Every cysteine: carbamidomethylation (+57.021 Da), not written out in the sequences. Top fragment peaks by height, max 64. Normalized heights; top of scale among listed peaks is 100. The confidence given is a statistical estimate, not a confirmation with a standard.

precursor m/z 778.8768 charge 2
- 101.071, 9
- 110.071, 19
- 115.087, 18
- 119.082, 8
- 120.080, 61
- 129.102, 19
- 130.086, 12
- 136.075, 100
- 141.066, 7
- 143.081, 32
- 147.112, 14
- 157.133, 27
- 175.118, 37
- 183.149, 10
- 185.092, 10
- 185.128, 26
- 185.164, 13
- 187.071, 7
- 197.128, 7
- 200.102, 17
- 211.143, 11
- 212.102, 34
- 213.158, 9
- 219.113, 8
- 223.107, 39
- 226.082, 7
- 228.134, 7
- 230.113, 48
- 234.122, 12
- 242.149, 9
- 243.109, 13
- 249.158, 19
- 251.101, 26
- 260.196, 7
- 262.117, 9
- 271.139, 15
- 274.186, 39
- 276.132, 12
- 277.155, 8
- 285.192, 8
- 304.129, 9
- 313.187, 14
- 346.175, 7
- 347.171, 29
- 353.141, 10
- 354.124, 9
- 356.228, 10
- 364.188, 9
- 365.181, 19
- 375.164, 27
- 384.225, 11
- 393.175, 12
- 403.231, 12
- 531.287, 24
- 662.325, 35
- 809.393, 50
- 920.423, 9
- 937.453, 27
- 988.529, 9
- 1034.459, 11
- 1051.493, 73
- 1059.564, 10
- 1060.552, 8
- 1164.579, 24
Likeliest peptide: AASYINQFMQEVR
Estimated probability: 0.99
Not ruled out: none
Calculated mass: 1555.7453 Da | Order not fixed by the main ion series: none
Identified fragments: immonium Q = 101.07 | a2 = 115.09 | immonium F = 120.08 | immonium Y = 136.08 | b2 = 143.08 | y1 = 175.12 | b3-H2O = 212.10 | int. SY-CO = 223.11 | int. IN = 228.13 | b3 = 230.11 | int. NQ = 243.11 | int. YI-CO = 249.16 | int. SY = 251.10 | y2 = 274.19 | int. QF = 276.13 | int. YI = 277.16 | int. SYI-H2O = 346.18 | int. SYI = 364.19 | a4 = 365.18 | b4-H2O = 375.16 | b4 = 393.18 | y3 = 403.23 | y4 = 531.29 | y5 = 662.33 | y6 = 809.39 | y7-NH3 = 920.42 | y7 = 937.45 | y8-NH3 = 1034.46 | y8 = 1051.49 | y9 = 1164.58

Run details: Cleavage enzyme: trypsin. Acquired on Q Exactive with HCD.